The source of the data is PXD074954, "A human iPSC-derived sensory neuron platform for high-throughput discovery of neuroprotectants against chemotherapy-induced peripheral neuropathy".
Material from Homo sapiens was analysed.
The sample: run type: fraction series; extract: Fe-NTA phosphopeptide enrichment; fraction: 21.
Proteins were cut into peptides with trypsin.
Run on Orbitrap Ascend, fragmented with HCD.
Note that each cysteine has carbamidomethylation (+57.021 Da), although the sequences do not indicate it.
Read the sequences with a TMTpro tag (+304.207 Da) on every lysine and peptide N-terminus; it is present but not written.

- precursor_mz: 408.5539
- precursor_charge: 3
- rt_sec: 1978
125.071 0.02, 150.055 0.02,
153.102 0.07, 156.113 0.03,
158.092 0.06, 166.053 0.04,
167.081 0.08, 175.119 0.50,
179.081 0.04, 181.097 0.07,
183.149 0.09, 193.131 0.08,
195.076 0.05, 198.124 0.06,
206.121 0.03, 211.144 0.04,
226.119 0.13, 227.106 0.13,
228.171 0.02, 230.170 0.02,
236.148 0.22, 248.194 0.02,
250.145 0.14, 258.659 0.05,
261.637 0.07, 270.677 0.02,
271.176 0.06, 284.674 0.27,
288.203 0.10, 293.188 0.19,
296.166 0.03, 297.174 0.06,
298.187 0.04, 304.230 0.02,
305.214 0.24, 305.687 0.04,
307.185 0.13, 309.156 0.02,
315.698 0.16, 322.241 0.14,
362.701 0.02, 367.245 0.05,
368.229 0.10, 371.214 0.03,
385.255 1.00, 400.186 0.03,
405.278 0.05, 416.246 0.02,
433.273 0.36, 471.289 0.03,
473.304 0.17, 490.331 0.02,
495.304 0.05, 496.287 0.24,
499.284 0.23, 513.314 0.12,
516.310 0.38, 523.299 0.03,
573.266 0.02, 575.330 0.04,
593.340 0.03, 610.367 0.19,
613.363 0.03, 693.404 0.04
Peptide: QT[Phospho]PQPLR (prob. 0.99)
Chemical formula: C44[13C]7H88N13[15N]2O17P
Error: +0.2 ppm
Source protein: Rho GTPase-activating protein 21 (ARHGAP21, Q5T5U3)
Position in protein: 746-752
Taxon: Homo sapiens
Explained peaks: y1 (175.12) | y2 (288.20) | y3 (385.26) | y3²⁺ (193.13) | y4 (513.31) | y5 (610.37) | y5²⁺ (305.69) | b1 (433.27) | y1-NH3 (158.09) | y2-NH3 (271.18) | y3-H2O (367.25) | y3-NH3 (368.23) | y4-H2O (495.30) | y4-NH3 (496.29) | y5-NH3 (593.34) | y5-NH3²⁺ (297.17) | y6-H3PO4 (693.40) | b2-H3PO4 (516.31) | b3-H3PO4 (613.36) | a1 (405.28) | PL-CO internal (183.15) | PQ-CO internal (198.12) | PL internal (211.14) | PQ internal (226.12) | cleaved tag (305.21)